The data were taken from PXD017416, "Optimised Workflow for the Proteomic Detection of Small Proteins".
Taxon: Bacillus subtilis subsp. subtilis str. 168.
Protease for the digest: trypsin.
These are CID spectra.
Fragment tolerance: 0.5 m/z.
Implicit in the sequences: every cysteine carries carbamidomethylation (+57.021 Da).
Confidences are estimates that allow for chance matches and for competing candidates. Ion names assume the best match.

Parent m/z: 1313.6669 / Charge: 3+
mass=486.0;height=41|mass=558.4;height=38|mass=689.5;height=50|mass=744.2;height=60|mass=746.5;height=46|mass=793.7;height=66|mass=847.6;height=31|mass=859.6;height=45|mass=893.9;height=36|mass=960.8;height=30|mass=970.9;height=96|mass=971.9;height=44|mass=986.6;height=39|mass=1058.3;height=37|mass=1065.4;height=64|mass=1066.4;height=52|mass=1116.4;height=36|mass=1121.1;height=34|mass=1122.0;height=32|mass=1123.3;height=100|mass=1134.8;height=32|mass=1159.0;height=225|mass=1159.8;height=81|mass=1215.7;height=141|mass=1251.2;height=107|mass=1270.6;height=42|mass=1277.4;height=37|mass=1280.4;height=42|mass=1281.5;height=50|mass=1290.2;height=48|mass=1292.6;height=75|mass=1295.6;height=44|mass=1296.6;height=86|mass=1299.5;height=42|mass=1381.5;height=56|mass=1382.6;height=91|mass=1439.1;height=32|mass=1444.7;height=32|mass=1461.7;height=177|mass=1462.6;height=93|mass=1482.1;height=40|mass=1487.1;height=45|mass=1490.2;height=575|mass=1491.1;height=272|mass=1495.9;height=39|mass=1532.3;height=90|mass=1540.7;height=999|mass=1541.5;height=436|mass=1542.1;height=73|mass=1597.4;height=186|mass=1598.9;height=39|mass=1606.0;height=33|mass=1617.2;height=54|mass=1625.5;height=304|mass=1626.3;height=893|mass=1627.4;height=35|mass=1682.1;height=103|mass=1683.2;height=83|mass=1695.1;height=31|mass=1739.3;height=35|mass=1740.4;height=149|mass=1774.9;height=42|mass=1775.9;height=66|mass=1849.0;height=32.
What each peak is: y9 (970.9), y9++ (486.0), y22++ (1123.3), y23++ (1159.0), y24++ (1215.7), y25++ (1251.2), y28++ (1461.7), y29++ (1490.2), y30++ (1540.7), y31++ (1597.4), y32++ (1625.5), y34++ (1740.4), b6 (689.5), b7 (746.5), b8 (859.6), b25++ (1277.4), y33++ or y16-H2O (1682.1), y9 13C (971.9)
Assignment: FLEADIGITGCNFAIADTGSVSLVTN[+0.9840]EGN[+0.9840]GRLVSTLPK, very low / FLEADIGITGCN[+0.9840]FAIADTGSVSLVTNEGN[+0.9840]GRLVSTLPK, very low
Neutral mass: 3937.979 Da